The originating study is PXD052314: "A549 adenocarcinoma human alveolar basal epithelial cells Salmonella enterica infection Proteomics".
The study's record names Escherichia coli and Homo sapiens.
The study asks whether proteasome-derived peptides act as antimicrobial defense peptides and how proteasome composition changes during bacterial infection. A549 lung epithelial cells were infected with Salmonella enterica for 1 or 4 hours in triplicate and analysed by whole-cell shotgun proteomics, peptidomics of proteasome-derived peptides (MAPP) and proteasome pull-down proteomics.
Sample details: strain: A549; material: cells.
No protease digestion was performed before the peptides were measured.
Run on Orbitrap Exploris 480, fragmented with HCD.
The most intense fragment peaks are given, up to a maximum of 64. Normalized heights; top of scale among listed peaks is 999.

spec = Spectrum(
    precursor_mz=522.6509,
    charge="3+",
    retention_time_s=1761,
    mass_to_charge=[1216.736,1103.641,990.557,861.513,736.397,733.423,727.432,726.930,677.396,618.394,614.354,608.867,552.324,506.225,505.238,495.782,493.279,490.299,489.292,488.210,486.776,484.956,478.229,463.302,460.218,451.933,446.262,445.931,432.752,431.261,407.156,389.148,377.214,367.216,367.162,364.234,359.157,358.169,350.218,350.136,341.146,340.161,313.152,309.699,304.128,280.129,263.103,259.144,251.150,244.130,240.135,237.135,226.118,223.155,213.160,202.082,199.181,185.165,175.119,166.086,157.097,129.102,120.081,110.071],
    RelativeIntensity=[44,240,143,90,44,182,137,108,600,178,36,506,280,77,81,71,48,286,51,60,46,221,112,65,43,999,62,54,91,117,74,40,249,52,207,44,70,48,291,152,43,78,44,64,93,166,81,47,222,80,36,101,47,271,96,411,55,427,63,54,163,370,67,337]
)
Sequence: IVHIIEKDKITTR - 99%
PTMs: none
Monoisotopic mass: 1564.9301 Da
Intensity explained: 69%
Backbone bonds with an ion: 11 of 12
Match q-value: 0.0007
Observed mass: 1564.931 Da
Stretches of unproven order: none
Annotation:
- 175.119: y1
- 377.214: y3
- 490.299: y4
- 618.394: y5
- 309.699: y5^2+
- 733.423: y6
- 367.216: y6^2+
- 861.513: y7
- 431.261: y7^2+
- 990.557: y8
- 495.782: y8^2+
- 1103.641: y9
- 552.324: y9^2+
- 1216.736: y10
- 608.867: y10^2+
- 677.396: y11^2+
- 451.933: y11^3+
- 726.930: y12^2+
- 484.956: y12^3+
- 213.160: b2
- 350.218: b3
- 463.302: b4
- 486.776: y8-H2O^2+
- 185.165: a2
- 223.155: internal-HI-CO
- 237.135: internal-VH
- 244.130: internal-KD
- 251.150: internal-HI
- 364.234: internal-HII
- 493.279: internal-HIIE
- 110.071: imm H
- 727.432: y12^2+ 13C